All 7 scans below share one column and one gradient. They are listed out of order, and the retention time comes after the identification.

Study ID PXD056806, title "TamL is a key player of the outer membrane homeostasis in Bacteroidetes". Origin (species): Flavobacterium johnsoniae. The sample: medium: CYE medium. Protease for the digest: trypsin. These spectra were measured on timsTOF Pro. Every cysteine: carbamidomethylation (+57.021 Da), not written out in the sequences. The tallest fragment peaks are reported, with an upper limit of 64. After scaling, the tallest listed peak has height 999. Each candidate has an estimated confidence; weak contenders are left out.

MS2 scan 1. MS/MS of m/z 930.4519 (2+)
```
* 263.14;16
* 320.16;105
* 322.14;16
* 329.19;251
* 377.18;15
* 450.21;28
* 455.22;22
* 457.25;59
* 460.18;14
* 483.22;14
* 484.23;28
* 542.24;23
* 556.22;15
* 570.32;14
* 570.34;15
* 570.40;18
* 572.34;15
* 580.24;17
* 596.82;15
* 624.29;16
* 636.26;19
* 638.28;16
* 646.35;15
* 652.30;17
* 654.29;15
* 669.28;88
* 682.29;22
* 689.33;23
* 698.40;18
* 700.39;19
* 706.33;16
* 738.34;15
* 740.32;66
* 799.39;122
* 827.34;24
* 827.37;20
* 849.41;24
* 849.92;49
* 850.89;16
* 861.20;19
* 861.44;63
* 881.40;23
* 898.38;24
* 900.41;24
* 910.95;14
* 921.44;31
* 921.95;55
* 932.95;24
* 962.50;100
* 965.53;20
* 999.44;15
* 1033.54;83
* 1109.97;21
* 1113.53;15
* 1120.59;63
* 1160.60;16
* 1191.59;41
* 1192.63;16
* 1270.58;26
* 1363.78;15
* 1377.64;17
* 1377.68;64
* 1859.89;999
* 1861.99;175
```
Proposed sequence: YVGYGEASATYQIQPGR, very strong, 99%
Explained peaks: 263.14 (b2) | 320.16 (b3) | 329.19 (y3) | 457.25 (y4) | 483.22 (b4) | 570.34 (y5) | 669.28 (b6) | 689.33 (y13++) | 698.40 (y6) | 740.32 (b7) | 799.39 (y15++) | 827.37 (b8) | 861.44 (y7) | 898.38 (b9) | 921.44 (parent-H2O++) | 921.95 (parent-NH3++) | 962.50 (y8) | 999.44 (b10) | 1033.54 (y9) | 1120.59 (y10) | 1191.59 (y11) | 1377.68 (y13) | 1859.89 (parent)
RT (min): 47.6

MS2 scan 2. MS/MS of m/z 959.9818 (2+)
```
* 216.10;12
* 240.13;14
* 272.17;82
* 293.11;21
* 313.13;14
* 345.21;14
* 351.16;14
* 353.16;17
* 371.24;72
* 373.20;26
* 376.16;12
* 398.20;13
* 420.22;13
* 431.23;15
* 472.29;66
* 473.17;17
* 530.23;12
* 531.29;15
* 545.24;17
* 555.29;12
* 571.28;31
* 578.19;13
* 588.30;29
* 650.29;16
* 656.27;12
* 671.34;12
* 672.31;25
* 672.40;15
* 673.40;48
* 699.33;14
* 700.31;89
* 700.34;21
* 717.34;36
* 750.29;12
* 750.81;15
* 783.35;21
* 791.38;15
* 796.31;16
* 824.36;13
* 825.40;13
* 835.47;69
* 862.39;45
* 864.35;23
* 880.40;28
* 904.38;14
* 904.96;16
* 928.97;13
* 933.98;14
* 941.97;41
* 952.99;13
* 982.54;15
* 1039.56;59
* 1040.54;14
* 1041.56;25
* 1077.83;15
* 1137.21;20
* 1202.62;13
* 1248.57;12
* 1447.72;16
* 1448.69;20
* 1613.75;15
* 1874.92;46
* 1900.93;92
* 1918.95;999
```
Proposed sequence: IGTTTNEYGFYSITVPR, very strong, 99%
Explained peaks: 272.17 (y2) | 371.24 (y3) | 373.20 (b4) | 472.29 (y4) | 571.28 (b6-NH3) | 588.30 (b6) | 672.40 (y6) | 699.33 (b7-H2O) | 700.31 (b7-NH3) | 717.34 (b7) | 835.47 (y7) | 862.39 (b8-H2O) | 880.40 (b8) | 982.54 (y8) | 1039.56 (y9) | 1202.62 (y10) | 1918.95 (parent)
RT (min): 70.8

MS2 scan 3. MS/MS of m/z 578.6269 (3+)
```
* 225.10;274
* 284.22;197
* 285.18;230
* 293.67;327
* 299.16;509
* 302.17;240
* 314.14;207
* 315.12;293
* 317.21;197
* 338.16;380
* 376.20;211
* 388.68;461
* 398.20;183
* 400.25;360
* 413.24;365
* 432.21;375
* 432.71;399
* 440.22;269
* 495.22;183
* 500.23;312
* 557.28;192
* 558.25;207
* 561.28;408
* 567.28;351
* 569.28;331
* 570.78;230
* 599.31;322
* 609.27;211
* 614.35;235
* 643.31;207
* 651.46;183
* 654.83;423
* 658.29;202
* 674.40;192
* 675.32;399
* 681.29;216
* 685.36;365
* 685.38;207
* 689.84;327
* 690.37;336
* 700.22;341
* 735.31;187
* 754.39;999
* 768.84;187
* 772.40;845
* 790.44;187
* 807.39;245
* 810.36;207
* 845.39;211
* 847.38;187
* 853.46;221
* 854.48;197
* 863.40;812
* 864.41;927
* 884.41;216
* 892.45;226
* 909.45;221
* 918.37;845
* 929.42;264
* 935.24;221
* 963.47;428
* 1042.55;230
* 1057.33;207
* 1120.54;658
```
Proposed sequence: KIDAWASVSTNYNHK, very strong, 99%
Explained peaks: 338.16 (y5++) | 388.68 (y6++) | 432.21 (y7++) | 432.71 (y7++ isotope) | 561.28 (y4) | 658.29 (y5-NH3) | 675.32 (y5) | 685.36 (b6) | 754.39 (b7-H2O) | 772.40 (b7) | 845.39 (y7-H2O) | 853.46 (b8-H2O) | 863.40 (y7) | 1120.54 (y10)
RT (min): 35.5

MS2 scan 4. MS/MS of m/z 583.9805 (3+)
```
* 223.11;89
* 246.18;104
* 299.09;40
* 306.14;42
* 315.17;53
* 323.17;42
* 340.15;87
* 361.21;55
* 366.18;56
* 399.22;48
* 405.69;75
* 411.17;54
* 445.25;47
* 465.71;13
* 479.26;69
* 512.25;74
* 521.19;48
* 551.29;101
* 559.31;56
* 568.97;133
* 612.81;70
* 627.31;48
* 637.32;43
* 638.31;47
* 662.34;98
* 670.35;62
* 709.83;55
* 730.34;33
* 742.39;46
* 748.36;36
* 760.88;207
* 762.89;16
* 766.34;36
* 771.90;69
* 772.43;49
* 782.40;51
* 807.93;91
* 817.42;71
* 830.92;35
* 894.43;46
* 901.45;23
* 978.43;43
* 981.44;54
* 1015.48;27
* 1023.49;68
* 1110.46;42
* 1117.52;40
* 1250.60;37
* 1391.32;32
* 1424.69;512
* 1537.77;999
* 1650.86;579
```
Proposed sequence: VLLNSSIEKEFEDVK, very strong, 99%
Explained peaks: 246.18 (y2) | 315.17 (internal LNS) | 361.21 (y3) | 512.25 (y8++) | 637.32 (y5) | 760.88 (y13-NH3++) | 817.42 (y14-NH3++) | 1023.49 (y8) | 1424.69 (y12) | 1537.77 (y13) | 1650.86 (y14)
RT (min): 67.0

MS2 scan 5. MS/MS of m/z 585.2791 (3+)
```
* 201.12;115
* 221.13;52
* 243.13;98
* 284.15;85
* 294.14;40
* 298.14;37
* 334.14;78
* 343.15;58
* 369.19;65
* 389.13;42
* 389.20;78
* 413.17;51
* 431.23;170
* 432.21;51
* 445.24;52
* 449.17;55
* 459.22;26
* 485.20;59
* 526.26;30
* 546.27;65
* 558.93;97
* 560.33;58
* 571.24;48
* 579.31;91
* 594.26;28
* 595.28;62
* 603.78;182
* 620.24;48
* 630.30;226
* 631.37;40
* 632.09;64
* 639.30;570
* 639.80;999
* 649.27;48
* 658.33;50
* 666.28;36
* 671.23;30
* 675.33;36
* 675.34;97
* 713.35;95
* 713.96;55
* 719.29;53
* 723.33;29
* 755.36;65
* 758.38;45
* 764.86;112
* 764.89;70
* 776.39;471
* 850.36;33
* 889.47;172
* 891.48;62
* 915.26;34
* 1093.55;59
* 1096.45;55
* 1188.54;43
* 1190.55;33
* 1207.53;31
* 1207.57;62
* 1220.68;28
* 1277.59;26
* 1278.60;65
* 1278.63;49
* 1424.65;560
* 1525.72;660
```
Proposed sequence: EVTFADDSITDQKER, very strong, 99%
Explained peaks: 201.12 (a2) | 445.24 (y7++) | 449.17 (internal FADD) | 459.22 (b4-H2O) | 546.27 (y9++) | 595.28 (y10-NH3++) | 603.78 (y10++) | 630.30 (y11-H2O++) | 639.30 (y11++) | 658.33 (y5-NH3) | 675.34 (y5) | 758.38 (y6-H2O) | 776.39 (y6) | 889.47 (y7) | 1188.54 (y10-H2O) | 1277.59 (y11) | 1424.65 (y12) | 1525.72 (y13)
RT (min): 36.2

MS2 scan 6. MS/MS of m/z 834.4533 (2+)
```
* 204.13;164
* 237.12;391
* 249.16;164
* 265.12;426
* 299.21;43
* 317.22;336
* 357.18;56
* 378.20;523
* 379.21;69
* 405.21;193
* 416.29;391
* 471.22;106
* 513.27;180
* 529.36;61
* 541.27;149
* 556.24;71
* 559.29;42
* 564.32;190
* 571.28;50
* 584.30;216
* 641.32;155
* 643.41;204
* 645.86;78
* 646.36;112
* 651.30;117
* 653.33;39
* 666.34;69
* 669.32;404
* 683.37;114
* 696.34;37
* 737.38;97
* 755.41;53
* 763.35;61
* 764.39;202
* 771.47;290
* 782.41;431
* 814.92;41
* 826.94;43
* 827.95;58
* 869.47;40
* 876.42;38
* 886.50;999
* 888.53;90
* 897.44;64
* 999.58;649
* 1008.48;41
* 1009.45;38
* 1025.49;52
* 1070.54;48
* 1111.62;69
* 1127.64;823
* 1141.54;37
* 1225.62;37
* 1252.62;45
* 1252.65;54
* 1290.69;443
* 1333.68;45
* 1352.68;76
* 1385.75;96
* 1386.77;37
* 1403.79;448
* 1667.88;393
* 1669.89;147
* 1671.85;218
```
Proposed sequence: TYLYQIDQNIVIGK, very strong, 99%
Explained peaks: 204.13 (y2) | 237.12 (a2) | 265.12 (b2) | 299.21 (y3-H2O) | 317.22 (y3) | 357.18 (internal QID) | 378.20 (b3) | 405.21 (internal LYQ) | 416.29 (y4) | 529.36 (y5) | 541.27 (b4) | 564.32 (y10++) | 641.32 (a5) | 643.41 (y6) | 645.86 (y11++) | 646.36 (y11++ isotope) | 651.30 (b5-H2O) | 669.32 (b5) | 764.39 (b6-H2O) | 771.47 (y7) | 782.41 (b6) | 869.47 (y8-NH3) | 886.50 (y8) | 897.44 (b7) | 999.58 (y9) | 1008.48 (b8-NH3) | 1025.49 (b8) | 1127.64 (y10) | 1252.62 (b10) | 1290.69 (y11) | 1333.68 (b11-H2O) | 1386.77 (y12-NH3) | 1403.79 (y12) | 1667.88 (parent)
RT (min): 71.5

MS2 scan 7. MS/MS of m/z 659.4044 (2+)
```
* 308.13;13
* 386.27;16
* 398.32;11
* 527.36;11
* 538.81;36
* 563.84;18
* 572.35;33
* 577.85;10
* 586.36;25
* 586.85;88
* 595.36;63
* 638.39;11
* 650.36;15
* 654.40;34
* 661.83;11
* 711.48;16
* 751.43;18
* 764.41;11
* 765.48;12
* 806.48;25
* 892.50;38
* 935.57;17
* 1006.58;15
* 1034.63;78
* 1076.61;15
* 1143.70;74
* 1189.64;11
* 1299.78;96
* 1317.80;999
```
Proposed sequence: KLALTHSALVHK, very strong, 99%
Explained peaks: 527.36 (b5) | 538.81 (y10++) | 586.36 (b11++) | 586.85 (y11-NH3++) | 595.36 (y11++) | 654.40 (y6) | 751.43 (b7) | 892.50 (y8) | 935.57 (b9) | 1034.63 (b10) | 1076.61 (y10) | 1317.80 (parent)
RT (min): 19.3